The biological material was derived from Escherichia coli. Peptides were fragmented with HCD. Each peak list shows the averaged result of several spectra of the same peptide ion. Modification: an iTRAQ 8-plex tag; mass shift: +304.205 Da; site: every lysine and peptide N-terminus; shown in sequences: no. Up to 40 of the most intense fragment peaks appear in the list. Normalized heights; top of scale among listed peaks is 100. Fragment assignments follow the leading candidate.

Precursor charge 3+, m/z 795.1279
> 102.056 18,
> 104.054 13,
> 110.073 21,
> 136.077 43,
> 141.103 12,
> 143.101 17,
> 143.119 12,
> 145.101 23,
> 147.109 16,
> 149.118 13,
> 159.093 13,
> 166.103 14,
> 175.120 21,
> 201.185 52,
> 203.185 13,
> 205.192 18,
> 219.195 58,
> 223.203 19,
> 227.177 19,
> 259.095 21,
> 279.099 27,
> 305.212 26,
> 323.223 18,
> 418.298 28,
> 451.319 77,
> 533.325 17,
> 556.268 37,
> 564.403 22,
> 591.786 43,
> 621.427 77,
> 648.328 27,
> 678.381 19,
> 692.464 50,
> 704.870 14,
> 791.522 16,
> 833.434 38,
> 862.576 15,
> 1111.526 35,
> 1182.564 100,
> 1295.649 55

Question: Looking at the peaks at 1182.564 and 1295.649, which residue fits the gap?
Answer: The gap is 113.085, which matches leucine or isoleucine (L/I), residue mass 113.084.

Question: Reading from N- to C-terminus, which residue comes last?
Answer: K (lysine).

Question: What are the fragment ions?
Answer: imm(E) at 102.056 | imm(Y) at 136.077 | int. II at 227.177 | int. YD at 279.099 | whole tag at 305.212 | b1 at 418.298 | y1 at 451.319 | b2 at 533.325 | y2 at 564.403 | y3 at 621.427 | y4 at 692.464 | b5 at 833.434 | y6 at 862.576 | b7 at 1111.526 | b8 at 1182.564 | b9 at 1295.649

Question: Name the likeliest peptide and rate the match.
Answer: LDNGEYDAIILAVAGLK (confidence 99%)

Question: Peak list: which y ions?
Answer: y1, y2, y3, y4 and y6.

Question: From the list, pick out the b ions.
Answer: b1, b2, b5, b7, b8 and b9.

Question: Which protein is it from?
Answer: Porphobilinogen deaminase (hemC, P06983), residues 159 to 175.

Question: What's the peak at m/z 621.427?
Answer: The peak at m/z 621.427 comes from y3, that is, the last 3 residues (GLK), charge 1+.